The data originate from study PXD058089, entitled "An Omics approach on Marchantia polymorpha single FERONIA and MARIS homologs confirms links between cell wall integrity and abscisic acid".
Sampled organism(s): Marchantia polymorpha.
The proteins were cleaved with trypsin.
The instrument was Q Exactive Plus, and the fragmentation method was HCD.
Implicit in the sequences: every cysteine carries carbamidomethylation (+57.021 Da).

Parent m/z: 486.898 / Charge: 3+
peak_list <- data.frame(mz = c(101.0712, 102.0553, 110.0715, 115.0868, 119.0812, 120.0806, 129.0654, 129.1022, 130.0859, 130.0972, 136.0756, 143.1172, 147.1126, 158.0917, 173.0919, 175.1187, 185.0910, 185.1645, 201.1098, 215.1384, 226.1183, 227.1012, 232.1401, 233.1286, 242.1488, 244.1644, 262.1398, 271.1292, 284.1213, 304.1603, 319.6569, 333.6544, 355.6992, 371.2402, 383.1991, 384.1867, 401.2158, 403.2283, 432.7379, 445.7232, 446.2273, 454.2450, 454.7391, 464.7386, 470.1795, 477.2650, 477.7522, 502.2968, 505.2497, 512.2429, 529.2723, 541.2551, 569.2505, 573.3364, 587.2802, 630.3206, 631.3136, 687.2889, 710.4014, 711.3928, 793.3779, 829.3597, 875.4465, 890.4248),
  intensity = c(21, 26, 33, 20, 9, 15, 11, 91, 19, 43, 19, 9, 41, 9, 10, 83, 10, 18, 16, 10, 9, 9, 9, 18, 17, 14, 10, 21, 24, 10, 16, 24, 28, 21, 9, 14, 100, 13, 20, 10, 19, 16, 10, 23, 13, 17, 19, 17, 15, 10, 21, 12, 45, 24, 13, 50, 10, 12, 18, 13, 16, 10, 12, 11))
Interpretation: GAGHM[+15.9949]VPYTQPER
ID confidence: 99%
Alternative assignments: -
PTMs: oxidation on M5
Share of listed intensity explained: 46%
Backbone bonds with an ion: 9 of 12
Interpreted peaks:
  101.0712 a2
  102.0553 imm. E
  110.0715 imm. H
  129.0654 b2
  136.0756 imm. Y
  158.0917 a3
  175.1187 y1
  201.1098 y3++
  226.1183 internal QP
  227.1012 internal PE
  304.1603 y2
  333.6544 b7++
  383.1991 y3-H2O
  384.1867 y3-NH3
  401.2158 y3
  445.7232 y7++
  470.1795 b5
  505.2497 b6-CH4SO
  512.2429 y4-NH3
  529.2723 y4
  541.2551 a6
  569.2505 b6
  587.2802 internal PYTQP
  630.3206 y5
  793.3779 y6
  829.3597 b8
  890.4248 y7